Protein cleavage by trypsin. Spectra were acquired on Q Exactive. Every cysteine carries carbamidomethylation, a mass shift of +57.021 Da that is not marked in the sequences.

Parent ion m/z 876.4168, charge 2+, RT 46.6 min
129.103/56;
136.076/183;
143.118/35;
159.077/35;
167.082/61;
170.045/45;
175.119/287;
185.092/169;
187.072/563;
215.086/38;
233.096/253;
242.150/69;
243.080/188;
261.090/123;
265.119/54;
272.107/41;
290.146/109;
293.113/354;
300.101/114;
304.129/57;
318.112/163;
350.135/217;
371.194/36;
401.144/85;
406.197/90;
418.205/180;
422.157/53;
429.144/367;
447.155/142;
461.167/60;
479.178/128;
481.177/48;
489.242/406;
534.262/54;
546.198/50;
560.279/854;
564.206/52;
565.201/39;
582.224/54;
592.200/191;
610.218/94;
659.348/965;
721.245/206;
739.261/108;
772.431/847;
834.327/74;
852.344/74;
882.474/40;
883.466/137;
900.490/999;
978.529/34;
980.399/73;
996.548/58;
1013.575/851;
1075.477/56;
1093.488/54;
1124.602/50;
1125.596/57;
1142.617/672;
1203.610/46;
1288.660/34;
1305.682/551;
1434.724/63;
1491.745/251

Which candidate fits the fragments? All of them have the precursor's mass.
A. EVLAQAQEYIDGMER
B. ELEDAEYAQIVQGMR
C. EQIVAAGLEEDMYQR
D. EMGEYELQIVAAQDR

EMGEYELQIVAAQDR, listed as D. b and y ions matched to peaks: 1 for A, 1 for B, 2 for C and 21 for D.

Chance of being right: 0.99
Peak identities: 900.490 y8, 659.348 y6, 560.279 y5, 1013.575 y9, 772.431 y7, 1142.617 y10, 187.072 internal GE, 1305.682 y11, 489.242 y4, 429.144 b4-H2O, 293.113 internal EY, 175.119 y1, 233.096 a2, 1491.745 y13, 350.135 internal GEY, 721.245 b6-H2O, 243.080 b2-H2O, 136.076 imm Y, 418.205 y3, 318.112 b3, 447.155 b4, 883.466 y8-NH3, 479.178 internal GEYE, 261.090 b2, 300.101 b3-H2O, 290.146 y2, 739.261 b6, 610.218 b5, 406.197 internal YEL, 852.344 b7, 834.327 b7-H2O, 980.399 b8, 242.150 internal LQ, 1434.724 y12, 996.548 y9-NH3, 1125.596 y10-NH3, 1075.477 b9-H2O, 1093.488 b9, 265.119 internal EY-CO, 534.262 internal YELQ, 582.224 a5, 422.157 internal EYE, 1124.602 y10-H2O, 481.177 internal MGEY, 882.474 y8-H2O, 371.194 internal ELQ, 159.077 internal GE-CO, 1288.660 y11-NH3